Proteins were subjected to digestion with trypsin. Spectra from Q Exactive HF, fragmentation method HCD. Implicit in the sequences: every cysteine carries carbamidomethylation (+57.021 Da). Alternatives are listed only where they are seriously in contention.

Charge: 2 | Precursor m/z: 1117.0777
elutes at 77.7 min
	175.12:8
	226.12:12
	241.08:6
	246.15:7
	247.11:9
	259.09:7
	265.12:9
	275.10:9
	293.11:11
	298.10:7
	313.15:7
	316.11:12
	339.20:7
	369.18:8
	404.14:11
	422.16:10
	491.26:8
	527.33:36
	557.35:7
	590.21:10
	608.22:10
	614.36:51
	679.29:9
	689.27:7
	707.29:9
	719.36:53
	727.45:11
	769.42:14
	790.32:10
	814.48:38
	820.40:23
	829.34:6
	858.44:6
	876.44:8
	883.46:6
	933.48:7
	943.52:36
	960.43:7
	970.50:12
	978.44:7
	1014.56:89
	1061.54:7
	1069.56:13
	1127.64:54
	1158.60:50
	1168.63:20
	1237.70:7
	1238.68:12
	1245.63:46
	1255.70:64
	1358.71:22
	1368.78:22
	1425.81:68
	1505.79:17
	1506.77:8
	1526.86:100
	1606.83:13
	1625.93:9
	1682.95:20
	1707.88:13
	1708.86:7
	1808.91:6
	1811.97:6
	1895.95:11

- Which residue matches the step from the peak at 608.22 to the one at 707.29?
  The gap is 99.07, which matches valine (V), residue mass 99.07.

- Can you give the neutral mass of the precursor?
  Neutral mass: 2232.141 Da; formula: (m/z − 1.00728) × 2.

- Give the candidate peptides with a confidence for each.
  1. EYEEGVTGLQIAESISPALAR, probability 90%

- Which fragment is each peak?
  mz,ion
175.12,y1
241.08,internal EE-H2O
246.15,y2
259.09,internal EE
265.12,a2
275.10,b2-H2O
293.11,b2
298.10,internal EEG-H2O
316.11,internal EEG
404.14,b3-H2O
422.16,b3
527.33,y5
590.21,b5-H2O
608.22,b5
614.36,y6
689.27,b6-H2O
707.29,b6
727.45,y7
790.32,b7-H2O
814.48,y8
943.52,y9
960.43,b9-H2O
978.44,b9
1014.56,y10
1127.64,y11
1237.70,y12-H2O
1238.68,y12-NH3
1255.70,y12
1368.78,y13
1425.81,y14
1526.86,y15
1625.93,y16
1682.95,y17
1811.97,y18
Further peaks fit a co-eluting peptide: LPQSTTTFLSPQITPMTGWK (2+), giving b3 339.20, y4 491.26, y6 719.36, y7 820.40, b8 876.44, y9 1061.54, y10 1158.60, y11 1245.63, y12 1358.71, y14 1606.83, y15 1707.88, y17 1895.95